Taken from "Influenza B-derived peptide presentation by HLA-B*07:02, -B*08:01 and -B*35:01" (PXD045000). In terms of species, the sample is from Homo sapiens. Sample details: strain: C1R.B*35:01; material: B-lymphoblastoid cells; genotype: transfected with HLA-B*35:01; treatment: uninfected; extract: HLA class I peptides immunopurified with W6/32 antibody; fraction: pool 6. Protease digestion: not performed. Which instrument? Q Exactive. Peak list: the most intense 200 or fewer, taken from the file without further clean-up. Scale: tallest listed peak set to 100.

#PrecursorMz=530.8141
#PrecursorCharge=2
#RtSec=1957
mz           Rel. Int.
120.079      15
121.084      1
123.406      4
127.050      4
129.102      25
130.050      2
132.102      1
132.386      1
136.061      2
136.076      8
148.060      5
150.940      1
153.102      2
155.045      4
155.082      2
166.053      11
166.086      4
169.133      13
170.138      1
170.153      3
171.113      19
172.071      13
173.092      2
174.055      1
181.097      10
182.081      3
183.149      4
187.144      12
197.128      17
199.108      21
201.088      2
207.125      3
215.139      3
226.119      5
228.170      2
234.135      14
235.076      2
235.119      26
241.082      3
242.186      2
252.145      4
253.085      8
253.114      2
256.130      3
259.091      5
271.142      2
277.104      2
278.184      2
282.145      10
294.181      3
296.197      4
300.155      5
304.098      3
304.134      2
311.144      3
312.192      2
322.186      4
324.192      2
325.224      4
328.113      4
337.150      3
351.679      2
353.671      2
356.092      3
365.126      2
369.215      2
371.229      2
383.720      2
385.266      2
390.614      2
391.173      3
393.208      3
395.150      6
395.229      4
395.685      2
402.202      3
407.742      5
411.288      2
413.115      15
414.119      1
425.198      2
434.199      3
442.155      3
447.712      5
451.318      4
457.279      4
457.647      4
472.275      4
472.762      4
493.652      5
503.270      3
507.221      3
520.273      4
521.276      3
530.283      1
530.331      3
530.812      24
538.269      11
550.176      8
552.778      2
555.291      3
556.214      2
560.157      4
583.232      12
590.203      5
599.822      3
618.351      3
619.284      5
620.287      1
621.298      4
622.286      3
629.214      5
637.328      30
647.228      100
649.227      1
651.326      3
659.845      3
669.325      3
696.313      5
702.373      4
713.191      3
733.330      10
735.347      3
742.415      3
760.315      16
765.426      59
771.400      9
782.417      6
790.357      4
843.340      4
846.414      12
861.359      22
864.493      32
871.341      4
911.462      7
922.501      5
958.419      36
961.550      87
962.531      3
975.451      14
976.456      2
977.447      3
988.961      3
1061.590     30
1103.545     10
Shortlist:
1) VPVKVTDRF: confident
Mods: none; Elemental formula: C49H81N13O13; Matched intensity: 29%; Backbone bonds with an ion: 7 of 8; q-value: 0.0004; Protein match: Zinc finger CCHC domain-containing protein 3 (ZCCHC3, Q9NUD5); Position in protein: 282-290; Residues the ladder does not order: T6-D7
Fragment annotation: 961.55 -> y8, 765.43 -> y6, 864.49 -> y7, 637.33 -> y5, 530.81 -> prec 2+, 197.13 -> b2, 120.08 -> immonium F, 169.13 -> a2, 538.27 -> y4, 166.09 -> y1, 322.19 -> y2, 472.76 -> y8-NH3 2+, 296.20 -> b3, 325.22 -> internal-PVK, 472.28 -> y8-H2O 2+, 278.18 -> b3-H2O, 170.14 -> a2 isotope, 121.08 -> immonium F isotope